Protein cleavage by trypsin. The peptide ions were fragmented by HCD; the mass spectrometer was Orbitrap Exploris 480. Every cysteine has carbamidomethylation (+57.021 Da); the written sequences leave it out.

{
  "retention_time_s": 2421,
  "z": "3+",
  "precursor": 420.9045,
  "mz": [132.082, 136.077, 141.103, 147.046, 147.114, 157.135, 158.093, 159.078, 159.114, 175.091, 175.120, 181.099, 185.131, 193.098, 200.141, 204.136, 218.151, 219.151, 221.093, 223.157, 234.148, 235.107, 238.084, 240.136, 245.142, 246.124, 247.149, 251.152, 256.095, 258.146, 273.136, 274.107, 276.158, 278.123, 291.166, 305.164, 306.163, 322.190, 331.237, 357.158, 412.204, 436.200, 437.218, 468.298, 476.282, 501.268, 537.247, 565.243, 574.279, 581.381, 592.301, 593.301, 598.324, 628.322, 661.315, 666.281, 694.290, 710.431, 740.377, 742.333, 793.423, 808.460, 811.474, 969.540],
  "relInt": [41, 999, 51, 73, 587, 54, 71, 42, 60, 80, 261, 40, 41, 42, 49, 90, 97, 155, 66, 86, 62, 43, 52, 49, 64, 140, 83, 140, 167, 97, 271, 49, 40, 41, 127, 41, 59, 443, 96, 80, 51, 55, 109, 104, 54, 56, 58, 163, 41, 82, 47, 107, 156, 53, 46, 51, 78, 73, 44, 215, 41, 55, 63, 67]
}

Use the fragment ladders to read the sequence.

The precursor appears at m/z 420.9045 with charge 3+; its neutral mass is 1259.692 Da.

y ladder, starting at 19.018 for water plus a proton, read from the C-terminus:
y1 147.114: +128.096 = K
y2 218.151: +71.037 = A
y3 331.237: +113.086 = L/I
y4 468.298: +137.061 = H
y5 581.381: +113.083 = L/I
y6 710.431: +129.050 = E
y7 811.474: +101.043 = T
y9 969.540: +158.066 = a gap, perhaps A + S, or G + T
From the last y ion to the intact peptide (MH+): 291.16 = a gap, perhaps K + Y

Combined: [291.16][158.066]TELHLAK. These steps give only the mass of each gap. Each L may be isoleucine.

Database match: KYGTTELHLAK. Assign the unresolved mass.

Gap 291.16 -> KY (291.158)
Gap 158.066 -> GT (158.069)
Whole peptide: calculated 1259.687 Da, measured 1259.692.

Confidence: 99%
Fragment annotation: 147.114 -> y1 | 218.151 -> y2 | 331.237 -> y3 | 468.298 -> y4 | 581.381 -> y5 | 710.431 -> y6 | 811.474 -> y7 | 969.540 -> y9 | 793.423 -> b7 | 200.141 -> y2-H2O | 322.190 -> int. HLA | 136.077 -> imm. Y